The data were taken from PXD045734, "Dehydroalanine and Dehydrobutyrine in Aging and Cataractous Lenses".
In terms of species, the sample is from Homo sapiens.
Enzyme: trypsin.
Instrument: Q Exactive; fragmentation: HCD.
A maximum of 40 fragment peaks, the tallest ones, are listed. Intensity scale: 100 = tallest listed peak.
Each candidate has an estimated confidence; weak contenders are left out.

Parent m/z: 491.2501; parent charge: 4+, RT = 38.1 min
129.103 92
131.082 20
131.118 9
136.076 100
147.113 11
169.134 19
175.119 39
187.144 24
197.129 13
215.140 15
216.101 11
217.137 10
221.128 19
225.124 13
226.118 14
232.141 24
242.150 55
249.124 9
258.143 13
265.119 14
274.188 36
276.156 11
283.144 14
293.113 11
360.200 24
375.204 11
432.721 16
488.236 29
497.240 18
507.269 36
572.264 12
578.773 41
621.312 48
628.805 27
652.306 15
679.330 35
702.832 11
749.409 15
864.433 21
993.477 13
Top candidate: (+57.02)-TGTKITFYEDKNFQGR
How sure: tentative, 60%
Lower-ranked matches: TGTK(+57.02)ITFYEDKNFQGR, doubtful, 10%; anything else, doubtful, 30%
Positional isomers that this scan does not fully resolve.
Peaks accounted for for the first candidate: 175.119 is y1 | 232.141 is y2 | 360.200 is y3 | 507.269 is y4 | 621.312 is y5 | 749.409 is y6 | 375.204 is y6^2+ | 864.433 is y7 | 432.721 is y7^2+ | 993.477 is y8 | 497.240 is y8^2+ | 578.773 is y9^2+ | 652.306 is y10^2+ | 702.832 is y11^2+ | 216.101 is b2 | 488.236 is y8-18^2+ | 131.082 is a1 | 187.144 is int IT-28 | 197.129 is int IT-18 | 215.140 is int IT | 221.128 is int TF-28 | 249.124 is int TF | 265.119 is int YE-28 | 293.113 is int YE | 136.076 is immonium Y